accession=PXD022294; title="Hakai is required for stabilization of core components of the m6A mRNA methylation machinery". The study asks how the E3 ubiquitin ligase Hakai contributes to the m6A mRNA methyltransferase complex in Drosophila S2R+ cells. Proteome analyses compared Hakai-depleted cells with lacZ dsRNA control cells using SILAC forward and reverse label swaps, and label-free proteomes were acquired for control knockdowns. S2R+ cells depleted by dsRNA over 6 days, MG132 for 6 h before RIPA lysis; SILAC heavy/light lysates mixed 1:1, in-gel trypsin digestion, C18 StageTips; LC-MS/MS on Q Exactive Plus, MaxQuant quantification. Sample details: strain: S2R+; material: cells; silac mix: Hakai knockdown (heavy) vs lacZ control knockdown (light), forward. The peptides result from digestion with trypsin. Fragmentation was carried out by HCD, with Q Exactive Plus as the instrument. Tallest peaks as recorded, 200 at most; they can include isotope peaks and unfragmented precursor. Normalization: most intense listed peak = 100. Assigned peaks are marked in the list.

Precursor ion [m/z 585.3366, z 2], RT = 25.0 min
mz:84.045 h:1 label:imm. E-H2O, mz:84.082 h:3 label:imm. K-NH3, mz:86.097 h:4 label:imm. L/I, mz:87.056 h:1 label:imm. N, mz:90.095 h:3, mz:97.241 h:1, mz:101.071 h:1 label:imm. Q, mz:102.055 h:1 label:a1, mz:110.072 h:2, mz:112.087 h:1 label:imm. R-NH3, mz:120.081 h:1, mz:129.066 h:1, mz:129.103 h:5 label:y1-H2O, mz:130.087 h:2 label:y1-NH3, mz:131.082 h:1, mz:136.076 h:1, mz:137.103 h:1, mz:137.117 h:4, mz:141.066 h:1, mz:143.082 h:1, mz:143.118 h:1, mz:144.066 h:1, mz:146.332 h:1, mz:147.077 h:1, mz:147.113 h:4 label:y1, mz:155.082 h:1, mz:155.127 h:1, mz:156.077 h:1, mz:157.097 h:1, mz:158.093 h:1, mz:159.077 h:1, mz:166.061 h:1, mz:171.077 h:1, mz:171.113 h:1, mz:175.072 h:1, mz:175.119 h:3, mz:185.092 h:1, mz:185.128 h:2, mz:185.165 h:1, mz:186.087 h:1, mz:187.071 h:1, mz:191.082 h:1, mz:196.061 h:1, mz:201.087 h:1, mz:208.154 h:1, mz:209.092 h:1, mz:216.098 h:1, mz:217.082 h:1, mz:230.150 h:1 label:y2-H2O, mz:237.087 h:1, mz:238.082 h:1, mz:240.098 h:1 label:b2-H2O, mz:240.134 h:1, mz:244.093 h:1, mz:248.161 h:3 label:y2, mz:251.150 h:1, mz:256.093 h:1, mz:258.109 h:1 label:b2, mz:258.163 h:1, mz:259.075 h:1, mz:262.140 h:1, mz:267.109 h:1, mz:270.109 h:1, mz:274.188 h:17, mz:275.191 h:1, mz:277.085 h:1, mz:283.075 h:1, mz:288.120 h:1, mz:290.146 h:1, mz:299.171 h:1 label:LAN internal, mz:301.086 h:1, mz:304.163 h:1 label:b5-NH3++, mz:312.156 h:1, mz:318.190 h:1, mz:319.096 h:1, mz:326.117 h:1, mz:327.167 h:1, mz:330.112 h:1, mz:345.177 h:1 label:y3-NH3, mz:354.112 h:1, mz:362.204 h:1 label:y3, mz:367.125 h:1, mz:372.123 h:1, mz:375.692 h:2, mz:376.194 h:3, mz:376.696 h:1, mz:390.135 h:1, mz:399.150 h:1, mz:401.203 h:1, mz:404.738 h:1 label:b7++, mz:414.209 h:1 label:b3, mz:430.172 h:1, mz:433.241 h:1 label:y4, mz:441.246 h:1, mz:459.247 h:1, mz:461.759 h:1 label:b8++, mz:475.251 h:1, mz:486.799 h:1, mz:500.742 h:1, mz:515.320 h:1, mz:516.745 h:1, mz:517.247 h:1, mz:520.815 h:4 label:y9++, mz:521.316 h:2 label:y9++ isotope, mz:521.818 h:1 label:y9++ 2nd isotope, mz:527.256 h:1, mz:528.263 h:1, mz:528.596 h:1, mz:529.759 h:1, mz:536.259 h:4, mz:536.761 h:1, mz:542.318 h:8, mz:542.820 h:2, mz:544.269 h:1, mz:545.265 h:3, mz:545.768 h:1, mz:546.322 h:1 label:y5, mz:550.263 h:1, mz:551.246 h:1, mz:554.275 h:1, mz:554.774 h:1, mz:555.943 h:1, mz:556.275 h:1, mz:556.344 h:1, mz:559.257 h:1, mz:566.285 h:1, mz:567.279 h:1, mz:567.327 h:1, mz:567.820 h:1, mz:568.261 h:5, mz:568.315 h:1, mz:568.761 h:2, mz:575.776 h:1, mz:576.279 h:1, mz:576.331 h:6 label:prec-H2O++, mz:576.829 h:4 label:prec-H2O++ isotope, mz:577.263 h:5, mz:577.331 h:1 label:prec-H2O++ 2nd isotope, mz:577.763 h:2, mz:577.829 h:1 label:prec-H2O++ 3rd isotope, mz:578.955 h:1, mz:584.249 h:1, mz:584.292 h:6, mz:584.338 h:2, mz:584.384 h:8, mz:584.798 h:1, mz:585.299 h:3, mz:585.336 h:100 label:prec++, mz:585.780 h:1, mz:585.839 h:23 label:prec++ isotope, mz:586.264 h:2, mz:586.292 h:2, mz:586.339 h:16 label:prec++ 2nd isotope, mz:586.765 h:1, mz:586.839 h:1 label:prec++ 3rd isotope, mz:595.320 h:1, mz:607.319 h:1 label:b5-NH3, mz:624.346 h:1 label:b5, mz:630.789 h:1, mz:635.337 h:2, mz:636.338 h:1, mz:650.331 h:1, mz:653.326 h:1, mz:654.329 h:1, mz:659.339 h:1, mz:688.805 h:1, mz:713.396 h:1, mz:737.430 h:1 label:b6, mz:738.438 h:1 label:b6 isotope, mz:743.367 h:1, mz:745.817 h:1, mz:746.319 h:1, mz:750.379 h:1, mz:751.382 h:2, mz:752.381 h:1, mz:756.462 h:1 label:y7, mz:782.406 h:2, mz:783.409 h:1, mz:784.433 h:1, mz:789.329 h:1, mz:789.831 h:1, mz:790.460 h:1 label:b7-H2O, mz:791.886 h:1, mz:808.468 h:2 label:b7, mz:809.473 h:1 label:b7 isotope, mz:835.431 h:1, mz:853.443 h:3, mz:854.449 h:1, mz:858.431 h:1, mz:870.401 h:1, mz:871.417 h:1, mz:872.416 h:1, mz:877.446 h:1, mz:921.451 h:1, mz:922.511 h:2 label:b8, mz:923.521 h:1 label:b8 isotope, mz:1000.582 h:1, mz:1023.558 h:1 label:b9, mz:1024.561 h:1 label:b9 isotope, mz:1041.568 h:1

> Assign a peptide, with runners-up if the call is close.
EQRPLLANTK
Reliability: 99%

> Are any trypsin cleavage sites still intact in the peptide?
No site was missed.

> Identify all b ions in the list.
b2, b3, b5, b6, b7, b8 and b9.

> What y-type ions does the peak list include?
y1, y2, y3, y4, y5, y7 and y9.